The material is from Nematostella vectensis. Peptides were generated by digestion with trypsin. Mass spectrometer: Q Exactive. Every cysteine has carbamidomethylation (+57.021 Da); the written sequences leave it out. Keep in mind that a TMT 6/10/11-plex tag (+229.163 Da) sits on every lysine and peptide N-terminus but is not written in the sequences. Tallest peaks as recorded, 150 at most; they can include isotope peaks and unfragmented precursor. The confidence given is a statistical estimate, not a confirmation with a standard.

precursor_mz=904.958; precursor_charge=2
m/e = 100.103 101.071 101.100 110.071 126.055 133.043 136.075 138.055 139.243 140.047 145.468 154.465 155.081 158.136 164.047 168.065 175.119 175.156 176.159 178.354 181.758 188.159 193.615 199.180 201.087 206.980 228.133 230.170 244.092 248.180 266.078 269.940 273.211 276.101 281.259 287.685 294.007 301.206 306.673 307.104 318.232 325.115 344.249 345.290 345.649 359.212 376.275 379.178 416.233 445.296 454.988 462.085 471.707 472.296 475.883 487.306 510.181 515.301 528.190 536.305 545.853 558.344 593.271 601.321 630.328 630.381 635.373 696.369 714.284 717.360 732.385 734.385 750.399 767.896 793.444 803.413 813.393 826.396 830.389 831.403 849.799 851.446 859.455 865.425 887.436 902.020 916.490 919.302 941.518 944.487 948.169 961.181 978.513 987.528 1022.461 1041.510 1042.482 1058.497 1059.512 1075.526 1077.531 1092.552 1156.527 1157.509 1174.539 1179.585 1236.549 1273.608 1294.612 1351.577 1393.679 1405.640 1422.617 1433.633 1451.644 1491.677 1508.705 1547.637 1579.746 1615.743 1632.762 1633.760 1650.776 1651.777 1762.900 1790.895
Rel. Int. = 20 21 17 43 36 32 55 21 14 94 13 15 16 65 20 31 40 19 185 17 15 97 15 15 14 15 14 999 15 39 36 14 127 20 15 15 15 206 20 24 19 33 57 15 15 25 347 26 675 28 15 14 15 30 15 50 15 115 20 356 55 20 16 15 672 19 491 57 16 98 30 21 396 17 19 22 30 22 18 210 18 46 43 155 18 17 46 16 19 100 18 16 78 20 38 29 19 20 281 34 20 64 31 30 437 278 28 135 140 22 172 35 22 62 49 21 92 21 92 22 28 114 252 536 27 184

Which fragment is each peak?
tag ion at 230.170; b2 at 416.233; b4 at 630.328; y3 at 635.373; b9 at 1174.539; y4 at 750.399; y2 at 536.305; y1 at 376.275; b8 at 1059.512; y8 at 1179.585; b6 at 831.403; b1 at 301.206; y10 at 1393.679; y5 at 865.425; y9 at 1294.612; b10 at 1273.608; a1 at 273.211; b3 at 515.301; b7 at 944.487; b5 at 717.360; y11 at 1508.705; y6 at 978.513; y7 at 1092.552; b11 at 1433.633; a3 at 487.306; a7 at 916.490; a11 at 1405.640; y7-NH3 at 1075.526; C(cam) immonium at 133.043; b9-H2O at 1156.527; b6-H2O at 813.393; y4-H2O at 732.385; b9-NH3 at 1157.509; b8-H2O at 1041.510; a6 at 803.413; y11-NH3 at 1491.677; b8-NH3 at 1042.482; internal NL at 228.133

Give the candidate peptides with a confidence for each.
ADVDSNLDDVCK, probability 0.99

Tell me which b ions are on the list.
b1, b2, b3, b4, b5, b6, b7, b8, b9, b10 and b11.